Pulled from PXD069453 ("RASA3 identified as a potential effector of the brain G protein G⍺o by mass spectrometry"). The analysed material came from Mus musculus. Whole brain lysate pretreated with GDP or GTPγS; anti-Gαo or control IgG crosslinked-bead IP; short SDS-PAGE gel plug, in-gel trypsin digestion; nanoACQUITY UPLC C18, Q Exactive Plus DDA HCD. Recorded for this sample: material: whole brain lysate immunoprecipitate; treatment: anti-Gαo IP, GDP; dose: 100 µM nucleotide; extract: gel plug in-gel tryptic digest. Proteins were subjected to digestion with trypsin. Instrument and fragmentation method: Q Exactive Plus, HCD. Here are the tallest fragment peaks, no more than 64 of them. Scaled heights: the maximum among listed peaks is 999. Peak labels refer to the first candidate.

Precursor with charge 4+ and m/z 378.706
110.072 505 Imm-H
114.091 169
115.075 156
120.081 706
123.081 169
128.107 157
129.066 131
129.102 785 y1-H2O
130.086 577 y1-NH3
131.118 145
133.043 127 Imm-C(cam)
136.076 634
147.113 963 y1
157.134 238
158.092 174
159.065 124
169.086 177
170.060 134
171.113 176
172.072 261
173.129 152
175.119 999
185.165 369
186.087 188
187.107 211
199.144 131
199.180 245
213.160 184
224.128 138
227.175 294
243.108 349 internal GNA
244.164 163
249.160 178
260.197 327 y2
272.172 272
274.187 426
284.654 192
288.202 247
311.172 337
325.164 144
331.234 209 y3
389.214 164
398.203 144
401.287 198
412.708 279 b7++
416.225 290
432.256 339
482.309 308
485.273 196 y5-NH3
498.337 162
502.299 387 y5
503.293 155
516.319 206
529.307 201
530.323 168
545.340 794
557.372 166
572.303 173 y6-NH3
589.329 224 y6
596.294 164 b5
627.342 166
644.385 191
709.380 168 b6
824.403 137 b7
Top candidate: GKHC(cam)ILDVSGNAIK, 99%
PTMs: carbamidomethylation on C4
Chemical formula: C64H110N20O20S
Calculated monoisotopic mass: 1510.7926 Da
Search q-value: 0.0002
Stretches of unproven order: G1-I5, G10-N11